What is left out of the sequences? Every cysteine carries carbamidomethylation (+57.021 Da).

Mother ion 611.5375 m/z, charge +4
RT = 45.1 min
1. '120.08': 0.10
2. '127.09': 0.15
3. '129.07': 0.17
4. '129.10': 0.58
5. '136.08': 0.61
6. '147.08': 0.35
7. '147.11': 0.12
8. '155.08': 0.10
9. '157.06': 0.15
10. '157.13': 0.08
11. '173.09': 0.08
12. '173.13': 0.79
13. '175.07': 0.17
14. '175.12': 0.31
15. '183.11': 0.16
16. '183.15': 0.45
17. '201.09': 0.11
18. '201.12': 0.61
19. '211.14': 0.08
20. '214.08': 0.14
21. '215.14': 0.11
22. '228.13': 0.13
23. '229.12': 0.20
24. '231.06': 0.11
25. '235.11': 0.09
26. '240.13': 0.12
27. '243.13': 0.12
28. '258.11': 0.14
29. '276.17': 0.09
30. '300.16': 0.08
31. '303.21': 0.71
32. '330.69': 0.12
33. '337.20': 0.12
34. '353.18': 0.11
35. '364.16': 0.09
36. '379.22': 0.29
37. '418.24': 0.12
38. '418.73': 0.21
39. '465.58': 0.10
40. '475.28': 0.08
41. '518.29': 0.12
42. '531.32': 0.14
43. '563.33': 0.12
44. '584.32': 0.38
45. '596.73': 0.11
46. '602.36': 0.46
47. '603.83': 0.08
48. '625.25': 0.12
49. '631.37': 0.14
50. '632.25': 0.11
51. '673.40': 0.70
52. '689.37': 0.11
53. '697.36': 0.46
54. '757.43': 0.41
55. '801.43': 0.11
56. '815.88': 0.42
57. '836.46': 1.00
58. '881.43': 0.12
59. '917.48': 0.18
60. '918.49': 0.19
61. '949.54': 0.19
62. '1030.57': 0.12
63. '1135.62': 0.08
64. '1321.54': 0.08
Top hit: SSGPYEKDDEEADAIYAALDKR (0.99)
PTMs: none
Chemical formula: C104H159N27O41
Theoretical neutral mass: 2442.1187 Da
Intensity explained: 40%
Bonds covered: 10 of 21
Protein match: Pre-mRNA-processing factor 6 (PRPF6, O94906)
Position in protein: 90-111
Taxon: Homo sapiens
Neutral mass: 2442.121 Da
Stretches of unproven order: G3-E11, A12-A14
Peak identities: 175.12 y1; 303.21 y2; 418.24 y3; 531.32 y4; 602.36 y5; 673.40 y6; 337.20 y6^2+; 836.46 y7; 418.73 y7^2+; 949.54 y8; 475.28 y8^2+; 603.83 y11^2+; 175.07 b2; 157.06 b2-H2O; 214.08 b3-H2O; 147.08 a2; 258.11 internal ADA; 300.16 internal DAI; 136.08 immonium Y

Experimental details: The sample analysed here came from Homo sapiens. Sample details: clinical group: histologically normal; time: fetal; material: heart; extract: basic reversed-phase peptide fractionation; method: basic reversed-phase fractionation, LTQ Orbitrap Elite; fraction: 08. Fragmented using HCD.